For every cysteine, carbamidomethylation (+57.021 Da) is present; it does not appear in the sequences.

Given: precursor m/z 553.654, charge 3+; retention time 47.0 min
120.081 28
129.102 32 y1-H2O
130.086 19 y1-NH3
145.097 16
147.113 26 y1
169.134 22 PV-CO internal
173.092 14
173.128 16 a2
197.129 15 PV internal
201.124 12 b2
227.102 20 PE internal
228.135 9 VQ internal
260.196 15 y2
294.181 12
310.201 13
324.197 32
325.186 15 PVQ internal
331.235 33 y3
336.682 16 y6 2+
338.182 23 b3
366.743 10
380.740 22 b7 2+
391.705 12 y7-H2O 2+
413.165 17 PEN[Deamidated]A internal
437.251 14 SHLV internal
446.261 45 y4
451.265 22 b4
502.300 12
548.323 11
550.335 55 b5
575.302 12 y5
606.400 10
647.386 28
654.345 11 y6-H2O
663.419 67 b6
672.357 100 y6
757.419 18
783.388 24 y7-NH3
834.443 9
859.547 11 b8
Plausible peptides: {"ISHLVLPVQPEN[Deamidated]ALK": "high"}
Chemical formula: C76H127N19O22 | Theoretical neutral mass: 1657.9403 Da | Cleavages seen: 13 of 14 | Precursor neutral mass: 1657.940 Da

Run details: In terms of species, the sample is from Homo sapiens. Digest: trypsin. Peptide fragmentation: HCD.